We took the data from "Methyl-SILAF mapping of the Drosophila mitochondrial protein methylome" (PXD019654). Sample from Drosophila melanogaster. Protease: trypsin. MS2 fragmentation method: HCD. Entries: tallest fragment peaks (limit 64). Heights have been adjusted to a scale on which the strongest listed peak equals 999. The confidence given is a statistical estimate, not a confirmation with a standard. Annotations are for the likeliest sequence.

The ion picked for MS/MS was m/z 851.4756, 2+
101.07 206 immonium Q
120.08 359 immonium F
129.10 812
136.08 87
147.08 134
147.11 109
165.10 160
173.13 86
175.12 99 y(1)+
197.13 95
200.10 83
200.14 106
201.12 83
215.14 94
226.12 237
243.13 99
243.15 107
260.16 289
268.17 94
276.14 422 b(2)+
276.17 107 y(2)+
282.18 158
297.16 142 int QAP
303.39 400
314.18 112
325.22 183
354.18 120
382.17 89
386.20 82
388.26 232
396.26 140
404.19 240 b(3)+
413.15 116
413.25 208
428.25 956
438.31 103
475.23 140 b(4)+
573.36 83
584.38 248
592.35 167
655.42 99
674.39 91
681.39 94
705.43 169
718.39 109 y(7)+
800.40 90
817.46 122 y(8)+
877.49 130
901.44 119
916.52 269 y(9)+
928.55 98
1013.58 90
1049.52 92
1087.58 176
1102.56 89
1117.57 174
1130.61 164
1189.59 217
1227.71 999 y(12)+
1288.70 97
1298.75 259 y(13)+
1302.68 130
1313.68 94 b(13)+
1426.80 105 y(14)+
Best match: FQQAPTIVVNSAGITR (almost certain)
Modifications: none; Chemical formula: C75H124N22O23; Calculated mass: 1700.9210 Da; Cleavages seen: 9 of 15; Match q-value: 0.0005; Measured neutral mass: 1700.937 Da